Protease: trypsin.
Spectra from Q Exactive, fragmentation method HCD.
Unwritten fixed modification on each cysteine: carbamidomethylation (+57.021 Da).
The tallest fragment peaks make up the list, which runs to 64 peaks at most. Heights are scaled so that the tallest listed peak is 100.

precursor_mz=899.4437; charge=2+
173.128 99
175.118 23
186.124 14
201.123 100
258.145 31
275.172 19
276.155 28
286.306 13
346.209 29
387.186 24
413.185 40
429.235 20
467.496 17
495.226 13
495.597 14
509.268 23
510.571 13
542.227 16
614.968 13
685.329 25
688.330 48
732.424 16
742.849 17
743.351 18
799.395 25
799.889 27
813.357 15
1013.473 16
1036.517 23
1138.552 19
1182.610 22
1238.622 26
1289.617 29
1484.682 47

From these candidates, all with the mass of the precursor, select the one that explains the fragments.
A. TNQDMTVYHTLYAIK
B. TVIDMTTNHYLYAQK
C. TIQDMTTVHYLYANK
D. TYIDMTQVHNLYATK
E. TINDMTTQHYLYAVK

Result: B, TVIDMTTNHYLYAQK.

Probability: 99%
Peak identities:
a2 173.128
b2 201.123
y2-NH3 258.145
y2 275.172
y3 346.209
b4 429.235
y4 509.268
y11++ 685.329
y12++ 742.849
y12++ isotope 743.351
y13++ 799.395
b9 1013.473
y8 1036.517
y10 1238.622
b11 1289.617
y12 1484.682